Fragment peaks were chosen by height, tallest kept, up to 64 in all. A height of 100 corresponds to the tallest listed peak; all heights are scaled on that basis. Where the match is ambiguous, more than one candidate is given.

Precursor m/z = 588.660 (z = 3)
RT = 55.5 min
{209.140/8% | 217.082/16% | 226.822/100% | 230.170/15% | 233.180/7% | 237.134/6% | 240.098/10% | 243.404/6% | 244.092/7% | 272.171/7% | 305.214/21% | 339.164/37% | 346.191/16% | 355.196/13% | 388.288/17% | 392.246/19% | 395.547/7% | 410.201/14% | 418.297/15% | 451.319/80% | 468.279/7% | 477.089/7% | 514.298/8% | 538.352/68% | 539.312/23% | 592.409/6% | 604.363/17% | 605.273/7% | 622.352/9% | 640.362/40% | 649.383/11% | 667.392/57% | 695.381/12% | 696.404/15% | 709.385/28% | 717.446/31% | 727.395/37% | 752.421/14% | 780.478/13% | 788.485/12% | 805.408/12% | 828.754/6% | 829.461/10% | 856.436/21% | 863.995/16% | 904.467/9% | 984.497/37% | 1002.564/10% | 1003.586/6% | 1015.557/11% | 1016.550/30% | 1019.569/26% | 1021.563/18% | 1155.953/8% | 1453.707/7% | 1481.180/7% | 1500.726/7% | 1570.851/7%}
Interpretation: [TMTpro]-SFTSEQIESK[TMTpro] (confidence 99%)
Modifications: a TMTpro tag on the N-terminus and a TMTpro tag on K10
Calculated mass: 1762.9598 Da
Share of listed intensity explained: 46%
Backbone bonds with an ion: 9 of 9
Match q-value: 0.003
From protein: ABC transporter ATP-binding protein (Bd1529, Q6MMU4)
Position in protein: 228-237
Species: Bdellovibrio bacteriovorus
Residues whose order the peaks leave open: none
Identified fragments: int(SE) 217.08; intact tag 305.21; b_1 392.25; y_1 451.32; y_2 538.35; b_2 539.31; b_3-H2O 622.35; b_3 640.36; y_3-H2O 649.38; y_3 667.39; b_4-H2O 709.39; b_4 727.40; y_4 780.48; b_5 856.44; b_6 984.50; y_6-H2O 1019.57

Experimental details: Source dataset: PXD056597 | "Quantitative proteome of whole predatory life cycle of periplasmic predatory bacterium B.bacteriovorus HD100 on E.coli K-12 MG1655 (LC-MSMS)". The sample comes from Bdellovibrio bacteriovorus HD100. Recorded for this sample: strain: HD100 and K-12 MG1655; material: cell pellet; genotype: wild type; medium: Ca/HEPES buffer. The proteins were cleaved with trypsin. Data acquired on Orbitrap Fusion Lumos.